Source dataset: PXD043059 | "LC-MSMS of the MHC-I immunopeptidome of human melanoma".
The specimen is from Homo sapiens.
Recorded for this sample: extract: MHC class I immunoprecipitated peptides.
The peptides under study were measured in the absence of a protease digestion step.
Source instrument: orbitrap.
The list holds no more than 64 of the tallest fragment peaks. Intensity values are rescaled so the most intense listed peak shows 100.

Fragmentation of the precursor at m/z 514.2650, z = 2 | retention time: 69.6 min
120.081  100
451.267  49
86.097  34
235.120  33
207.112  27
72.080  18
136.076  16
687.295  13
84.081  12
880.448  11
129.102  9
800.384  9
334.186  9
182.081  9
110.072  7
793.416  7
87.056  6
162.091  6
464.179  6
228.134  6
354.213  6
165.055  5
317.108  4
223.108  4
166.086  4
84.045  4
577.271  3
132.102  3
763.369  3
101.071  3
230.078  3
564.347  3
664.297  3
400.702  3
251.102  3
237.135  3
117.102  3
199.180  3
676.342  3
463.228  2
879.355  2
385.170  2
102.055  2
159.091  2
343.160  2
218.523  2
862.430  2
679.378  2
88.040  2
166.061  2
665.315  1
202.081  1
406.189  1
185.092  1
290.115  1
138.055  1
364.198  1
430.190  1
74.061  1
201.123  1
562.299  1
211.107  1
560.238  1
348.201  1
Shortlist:
  FSNDIPHVV (prob. 99%)
Modifications: none; Molecular formula: C47H70N12O14; Error: +1.9 ppm; Intensity explained: 70%; Bonds covered: 7 of 8; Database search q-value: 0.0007; Source protein: WD repeat-containing protein 36 (WDR36, Q8NI36); Species: Homo sapiens; Observed mass: 1026.515 Da
Fragment matches:
mz,ion
72.080,immonium V
86.097,immonium L/I
87.056,immonium N
88.040,immonium D
110.072,immonium H
120.081,immonium F
202.081,internal-SN
207.112,a2
230.078,internal-ND
235.120,internal-PH
237.135,internal-HV
317.108,internal-SND
334.186,internal-PHV
343.160,internal-NDI
348.201,internal-IPH
354.213,y3
406.189,b7++
430.190,internal-SNDI
451.267,y4
463.228,internal-DIPH
464.179,b4
560.238,b5-NH3
564.347,y5
577.271,b5
679.378,y6
793.416,y7
862.430,y8-H2O
880.448,y8